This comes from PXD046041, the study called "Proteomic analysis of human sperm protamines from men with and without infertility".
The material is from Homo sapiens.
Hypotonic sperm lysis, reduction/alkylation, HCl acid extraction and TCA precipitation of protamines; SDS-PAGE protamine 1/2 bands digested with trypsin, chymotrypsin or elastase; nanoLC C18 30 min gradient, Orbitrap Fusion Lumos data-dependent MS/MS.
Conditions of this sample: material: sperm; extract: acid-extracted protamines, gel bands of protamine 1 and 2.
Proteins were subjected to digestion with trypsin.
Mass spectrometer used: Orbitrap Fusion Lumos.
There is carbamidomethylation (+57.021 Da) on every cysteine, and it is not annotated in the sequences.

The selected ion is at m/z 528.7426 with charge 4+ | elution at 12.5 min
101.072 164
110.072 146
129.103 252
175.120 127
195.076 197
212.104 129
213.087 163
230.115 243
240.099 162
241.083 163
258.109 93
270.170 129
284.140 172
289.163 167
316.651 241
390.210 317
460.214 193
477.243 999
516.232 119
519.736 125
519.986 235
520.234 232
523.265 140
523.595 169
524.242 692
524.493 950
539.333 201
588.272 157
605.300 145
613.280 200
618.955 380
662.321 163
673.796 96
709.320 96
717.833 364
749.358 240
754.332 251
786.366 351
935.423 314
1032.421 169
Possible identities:
1. QEPWHGENAKGESGQSTNR (0.99)
Calculated monoisotopic mass: 2110.9417 Da | Backbone bonds with an ion: 11 of 18 | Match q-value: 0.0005 | Protein: Semenogelin-1 (SEMG1, P04279) | Taxon: Homo sapiens | Measured neutral mass: 2110.941 Da
Peak identities: a1 (101.072) | imm H (110.072) | y1 (175.120) | a2 (230.115) | b2-H2O (240.099) | b2-NH3 (241.083) | b2 (258.109) | internal PW (284.140) | y2 (289.163) | y3 (390.210) | y4-NH3 (460.214) | y4 (477.243) | precursor-H2O^4 (524.242) | precursor-NH3^4 (524.493) | y5-NH3 (588.272) | y5 (605.300) | y17^3 (618.955) | y6 (662.321) | b12-NH3^2 (673.796) | y14-NH3^2 (709.320) | y14^2 (717.833) | y7 (749.358) | b14^2 (754.332) | y15^2 (786.366) | y9 (935.423) | b9-NH3 (1032.421)